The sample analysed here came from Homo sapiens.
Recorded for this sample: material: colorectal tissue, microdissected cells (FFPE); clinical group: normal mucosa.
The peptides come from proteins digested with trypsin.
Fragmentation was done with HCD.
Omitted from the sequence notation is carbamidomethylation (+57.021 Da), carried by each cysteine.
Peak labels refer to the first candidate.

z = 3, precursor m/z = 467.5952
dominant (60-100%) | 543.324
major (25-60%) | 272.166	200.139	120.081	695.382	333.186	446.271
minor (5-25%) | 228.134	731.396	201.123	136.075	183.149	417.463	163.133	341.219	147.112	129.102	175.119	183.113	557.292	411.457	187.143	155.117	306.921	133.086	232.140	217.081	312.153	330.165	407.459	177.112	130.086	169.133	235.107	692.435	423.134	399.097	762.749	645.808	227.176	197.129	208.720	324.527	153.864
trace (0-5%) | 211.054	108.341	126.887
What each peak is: 175.119 = y1 +R; 232.140 = y2 +G; 333.186 = y3 +T; 446.271 = y4 +L; 543.324 = y5 +P; 272.166 = y5++; 731.396 = y7 +ST; 228.134 = b2 +NL; 341.219 = b3 +I; 557.292 = b5 +DT; 200.139 = a2; 183.113 = int(LS-H2O); 201.123 = int(LS); 217.081 = int(DT); 227.176 = int(LI); 312.153 = int(IDT-H2O); 330.165 = int(IDT)
Matches:
#1 NLIDTLSTPLTGR - almost certain, 99%
Theoretical neutral mass: 1399.7671 Da | Share of listed intensity explained: 59% | Bond coverage: 9 of 12 | Source protein: Brefeldin A-inhibited guanine nucleotide-exchange protein 3 (ARFGEF3, Q5TH69) | Organism: Homo sapiens | Neutral mass: 1399.764 Da | Residues the ladder does not order: N1-L2, D4-T5, S7-T8